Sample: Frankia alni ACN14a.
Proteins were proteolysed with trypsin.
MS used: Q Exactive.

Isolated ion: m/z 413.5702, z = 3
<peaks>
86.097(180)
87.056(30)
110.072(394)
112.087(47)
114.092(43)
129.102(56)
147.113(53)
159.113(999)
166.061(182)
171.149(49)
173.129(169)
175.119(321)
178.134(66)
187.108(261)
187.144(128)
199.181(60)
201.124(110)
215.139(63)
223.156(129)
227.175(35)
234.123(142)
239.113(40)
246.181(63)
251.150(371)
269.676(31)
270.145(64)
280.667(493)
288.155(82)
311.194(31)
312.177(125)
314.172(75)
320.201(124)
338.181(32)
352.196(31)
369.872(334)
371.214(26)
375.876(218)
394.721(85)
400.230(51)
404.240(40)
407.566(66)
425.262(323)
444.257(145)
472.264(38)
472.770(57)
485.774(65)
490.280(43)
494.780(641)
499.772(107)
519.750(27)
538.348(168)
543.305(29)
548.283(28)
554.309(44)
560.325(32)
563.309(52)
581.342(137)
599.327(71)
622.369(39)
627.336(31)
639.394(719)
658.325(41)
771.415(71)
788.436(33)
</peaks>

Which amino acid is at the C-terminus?
R, that is, arginine.

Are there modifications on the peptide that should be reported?
None to report.

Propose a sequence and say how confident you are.
LHTVLDATGRR
Conf.: very strong, 99%
Other candidates: n/a

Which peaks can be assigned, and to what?
175.119 [y1], 560.325 [y5], 280.667 [y5(2+)], 338.181 [y6(2+)], 788.436 [y7], 394.721 [y7(2+)], 444.257 [y8(2+)], 494.780 [y9(2+)], 563.309 [y10(2+)], 375.876 [y10(3+)], 251.150 [b2], 352.196 [b3], 371.214 [y3-NH3], 472.264 [y4-NH3], 543.305 [y5-NH3], 658.325 [y6-NH3], 771.415 [y7-NH3], 485.774 [y9-H2O(2+)], 554.309 [y10-H2O(2+)], 223.156 [a2], 407.566 [parent-H2O(3+)], 86.097 [L/I immonium], 110.072 [H immonium], 112.087 [R-NH3 immonium]